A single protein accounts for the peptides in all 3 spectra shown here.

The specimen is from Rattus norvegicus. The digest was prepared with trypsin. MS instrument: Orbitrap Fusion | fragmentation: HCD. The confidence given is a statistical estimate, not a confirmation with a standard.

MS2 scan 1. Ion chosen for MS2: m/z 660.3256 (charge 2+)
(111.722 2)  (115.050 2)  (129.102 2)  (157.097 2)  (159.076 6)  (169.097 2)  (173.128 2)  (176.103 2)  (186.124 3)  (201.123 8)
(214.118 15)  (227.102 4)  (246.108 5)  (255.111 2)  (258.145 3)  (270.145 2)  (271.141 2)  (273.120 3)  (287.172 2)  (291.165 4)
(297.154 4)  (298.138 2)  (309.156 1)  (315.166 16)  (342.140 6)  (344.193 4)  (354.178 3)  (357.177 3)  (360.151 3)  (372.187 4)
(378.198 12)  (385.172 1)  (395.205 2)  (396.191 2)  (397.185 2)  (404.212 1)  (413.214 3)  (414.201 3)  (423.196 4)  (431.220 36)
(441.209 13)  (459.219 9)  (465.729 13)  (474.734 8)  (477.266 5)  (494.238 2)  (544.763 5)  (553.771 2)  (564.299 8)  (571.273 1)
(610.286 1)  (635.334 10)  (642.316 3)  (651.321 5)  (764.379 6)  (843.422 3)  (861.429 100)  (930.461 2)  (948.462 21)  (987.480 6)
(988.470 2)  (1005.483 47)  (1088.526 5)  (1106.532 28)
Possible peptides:
#1 GGVTGSPEASVSGSK (prob. 99%)
Fragment matches: [(291.17, "y3"), (378.20, "y4"), (477.27, "y5"), (564.30, "y6"), (635.33, "y7"), (764.38, "y8"), (861.43, "y9"), (431.22, "y9^2"), (948.46, "y10"), (474.73, "y10^2"), (1005.48, "y11"), (1106.53, "y12"), (553.77, "y12^2"), (115.05, "b2"), (214.12, "b3"), (315.17, "b4"), (372.19, "b5"), (459.22, "b6"), (129.10, "y1-18"), (843.42, "y9-18"), (465.73, "y10-18^2"), (987.48, "y11-18"), (494.24, "y11-18^2"), (1088.53, "y12-18"), (544.76, "y12-18^2"), (297.15, "b4-18"), (354.18, "b5-18"), (441.21, "b6-18"), (186.12, "a3"), (287.17, "a4"), (344.19, "a5"), (651.32, "precursor-18^2"), (157.10, "internal GV"), (159.08, "internal TG"), (173.13, "internal VT-28"), (201.12, "internal VT"), (227.10, "internal PE"), (246.11, "internal TGS"), (258.15, "internal GVT"), (298.14, "internal PEA"), (385.17, "internal SPEA"), (571.27, "internal PEASVS")]

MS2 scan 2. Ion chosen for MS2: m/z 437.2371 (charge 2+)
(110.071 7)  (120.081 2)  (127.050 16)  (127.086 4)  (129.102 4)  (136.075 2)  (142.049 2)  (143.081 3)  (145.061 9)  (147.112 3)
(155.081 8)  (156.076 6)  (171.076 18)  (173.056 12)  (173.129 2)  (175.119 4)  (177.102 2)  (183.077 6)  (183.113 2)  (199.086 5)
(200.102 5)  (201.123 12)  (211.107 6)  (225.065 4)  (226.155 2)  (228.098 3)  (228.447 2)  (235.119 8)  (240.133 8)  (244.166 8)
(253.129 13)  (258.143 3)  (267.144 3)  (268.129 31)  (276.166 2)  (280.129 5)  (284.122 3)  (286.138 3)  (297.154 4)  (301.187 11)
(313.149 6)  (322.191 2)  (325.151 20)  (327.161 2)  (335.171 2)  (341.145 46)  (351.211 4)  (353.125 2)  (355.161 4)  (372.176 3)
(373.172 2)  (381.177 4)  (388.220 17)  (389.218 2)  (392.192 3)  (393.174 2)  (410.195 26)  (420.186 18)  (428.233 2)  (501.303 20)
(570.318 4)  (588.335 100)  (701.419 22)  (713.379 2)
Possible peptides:
#1 GDISLSGPK (prob. 99%)
Fragment matches: [(147.11, "y1"), (244.17, "y2"), (301.19, "y3"), (388.22, "y4"), (501.30, "y5"), (588.34, "y6"), (701.42, "y7"), (351.21, "y7^2"), (173.06, "b2"), (286.14, "b3"), (373.17, "b4"), (129.10, "y1-18"), (226.16, "y2-18"), (268.13, "b3-18"), (355.16, "b4-18"), (145.06, "a2"), (258.14, "a3"), (428.23, "precursor-18^2"), (127.09, "internal GP-28"), (155.08, "internal GP"), (173.13, "internal IS-28"), (183.11, "internal IS-18"), (201.12, "internal IS")]

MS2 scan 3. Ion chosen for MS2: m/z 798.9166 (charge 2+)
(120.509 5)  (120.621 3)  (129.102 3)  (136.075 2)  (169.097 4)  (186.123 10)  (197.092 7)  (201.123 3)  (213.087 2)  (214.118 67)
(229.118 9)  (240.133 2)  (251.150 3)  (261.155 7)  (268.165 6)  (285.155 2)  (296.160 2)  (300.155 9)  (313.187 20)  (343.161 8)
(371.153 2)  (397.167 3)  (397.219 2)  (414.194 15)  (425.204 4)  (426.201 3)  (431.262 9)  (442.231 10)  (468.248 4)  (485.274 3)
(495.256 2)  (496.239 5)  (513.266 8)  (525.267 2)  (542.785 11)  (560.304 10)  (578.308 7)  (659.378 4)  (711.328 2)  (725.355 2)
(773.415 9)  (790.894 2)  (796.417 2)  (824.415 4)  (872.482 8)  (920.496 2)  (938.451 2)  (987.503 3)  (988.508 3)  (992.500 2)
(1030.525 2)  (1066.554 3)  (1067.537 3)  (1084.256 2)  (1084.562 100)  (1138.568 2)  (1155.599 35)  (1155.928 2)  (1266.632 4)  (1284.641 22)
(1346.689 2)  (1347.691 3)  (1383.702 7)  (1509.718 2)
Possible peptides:
#1 VNVEAPDVNVEGLGGK (prob. 99%)
Fragment matches: [(261.16, "y3"), (431.26, "y5"), (560.30, "y6"), (659.38, "y7"), (773.42, "y8"), (872.48, "y9"), (987.50, "y10"), (1084.56, "y11"), (542.79, "y11^2"), (1155.60, "y12"), (578.31, "y12^2"), (1284.64, "y13"), (1383.70, "y14"), (214.12, "b2"), (313.19, "b3"), (442.23, "b4"), (513.27, "b5"), (824.42, "b8"), (938.45, "b9"), (129.10, "y1-18"), (1066.55, "y11-18"), (1067.54, "y11-17"), (1138.57, "y12-17"), (1266.63, "y13-18"), (197.09, "b2-17"), (296.16, "b3-17"), (425.20, "b4-17"), (495.26, "b5-18"), (496.24, "b5-17"), (186.12, "a2"), (485.27, "a5"), (796.42, "a8"), (169.10, "internal AP"), (201.12, "internal VE-28"), (213.09, "internal PD"), (229.12, "internal VE"), (285.16, "internal GLGG"), (300.16, "internal VEA"), (343.16, "internal NVE"), (426.20, "internal PDVN"), (525.27, "internal PDVNV"), (988.51, "y10 isotope")]

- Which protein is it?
  AHNAK nucleoprotein (Ahnak, A0ABK0LFP9).